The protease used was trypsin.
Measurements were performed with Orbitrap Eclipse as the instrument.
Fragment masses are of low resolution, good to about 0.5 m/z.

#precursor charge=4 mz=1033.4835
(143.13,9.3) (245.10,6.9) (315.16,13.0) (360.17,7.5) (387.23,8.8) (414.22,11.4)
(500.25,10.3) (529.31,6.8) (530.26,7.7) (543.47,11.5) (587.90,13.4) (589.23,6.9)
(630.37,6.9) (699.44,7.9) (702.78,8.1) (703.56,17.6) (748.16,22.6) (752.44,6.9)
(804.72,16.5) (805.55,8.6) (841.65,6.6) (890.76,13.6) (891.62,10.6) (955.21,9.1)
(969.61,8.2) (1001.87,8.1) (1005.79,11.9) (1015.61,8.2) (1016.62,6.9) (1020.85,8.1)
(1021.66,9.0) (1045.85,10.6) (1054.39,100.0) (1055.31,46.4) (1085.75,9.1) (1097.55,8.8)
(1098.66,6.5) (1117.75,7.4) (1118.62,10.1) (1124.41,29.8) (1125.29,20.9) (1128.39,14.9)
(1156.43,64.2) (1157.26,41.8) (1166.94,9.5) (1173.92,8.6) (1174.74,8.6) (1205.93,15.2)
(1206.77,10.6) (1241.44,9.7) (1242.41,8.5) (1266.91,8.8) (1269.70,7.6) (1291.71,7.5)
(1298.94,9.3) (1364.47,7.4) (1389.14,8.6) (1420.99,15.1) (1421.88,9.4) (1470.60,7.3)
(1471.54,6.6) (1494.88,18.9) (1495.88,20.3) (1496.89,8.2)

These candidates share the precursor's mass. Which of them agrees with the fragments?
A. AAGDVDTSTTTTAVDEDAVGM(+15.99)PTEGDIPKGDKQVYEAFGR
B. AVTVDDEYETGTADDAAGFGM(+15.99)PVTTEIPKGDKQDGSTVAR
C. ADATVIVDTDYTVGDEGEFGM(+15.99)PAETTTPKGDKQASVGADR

Selected: A, AAGDVDTSTTTTAVDEDAVGM(+15.99)PTEGDIPKGDKQVYEAFGR. Matched fragment ions of the b and y series: 27 for A, 1 for B and 6 for C.

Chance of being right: 99%
Fragment matches:
y_7: 841.65
y_8: 969.61
y_9: 1097.55
y_11: 1269.70
y_13: 1494.88
y_13++: 748.16
y_16++: 890.76
y_17++: 955.21
y_18++: 1005.79
y_19++: 1054.39
y_20+++: 752.44
y_21++: 1156.43
y_22++: 1205.93
y_23++: 1241.44
y_24++: 1298.94
y_26++: 1420.99
y_27++: 1470.60
b_2: 143.13
b_4: 315.16
b_5: 414.22
b_6: 529.31
b_7: 630.37
b_14: 1291.71
y_20-H2O++: 1118.62
y_9 13C: 1098.66
y_13 13C: 1495.88